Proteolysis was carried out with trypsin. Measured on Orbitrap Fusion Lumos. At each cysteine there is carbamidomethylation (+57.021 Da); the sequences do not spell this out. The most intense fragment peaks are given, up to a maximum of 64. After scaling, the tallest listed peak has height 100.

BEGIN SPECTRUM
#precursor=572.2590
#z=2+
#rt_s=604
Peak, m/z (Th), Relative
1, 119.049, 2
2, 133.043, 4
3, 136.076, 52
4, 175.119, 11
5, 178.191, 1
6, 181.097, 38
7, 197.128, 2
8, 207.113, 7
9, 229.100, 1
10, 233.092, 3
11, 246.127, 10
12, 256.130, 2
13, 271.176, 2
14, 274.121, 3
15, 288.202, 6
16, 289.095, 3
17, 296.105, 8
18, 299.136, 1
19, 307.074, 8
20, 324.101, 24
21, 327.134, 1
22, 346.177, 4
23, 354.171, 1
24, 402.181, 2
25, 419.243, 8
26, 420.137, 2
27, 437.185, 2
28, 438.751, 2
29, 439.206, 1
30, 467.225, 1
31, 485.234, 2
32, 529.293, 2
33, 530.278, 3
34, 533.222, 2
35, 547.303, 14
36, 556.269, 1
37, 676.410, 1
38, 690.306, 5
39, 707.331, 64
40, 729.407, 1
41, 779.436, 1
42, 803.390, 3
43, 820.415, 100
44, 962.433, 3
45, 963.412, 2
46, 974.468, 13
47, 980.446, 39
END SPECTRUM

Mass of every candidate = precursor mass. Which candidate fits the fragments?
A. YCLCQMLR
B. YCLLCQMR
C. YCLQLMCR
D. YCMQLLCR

Answer: A, YCLCQMLR. The b and y ion matches total 10 for A, 7 for B, 7 for C and 4 for D.

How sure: high, 99%
Peak identities:
175.12  y1
288.20  y2
419.24  y3
547.30  y4
707.33  y5
354.17  y5++
820.42  y6
980.45  y7
324.10  b2
437.19  b3
271.18  y2-NH3
529.29  y4-H2O
530.28  y4-NH3
690.31  y5-NH3
803.39  y6-NH3
963.41  y7-NH3
296.11  a2
246.13  internal CL-CO
274.12  internal CL
289.10  internal CQ
402.18  internal LCQ
420.14  internal CQM
533.22  internal LCQM
133.04  immonium C(cam)
136.08  immonium Y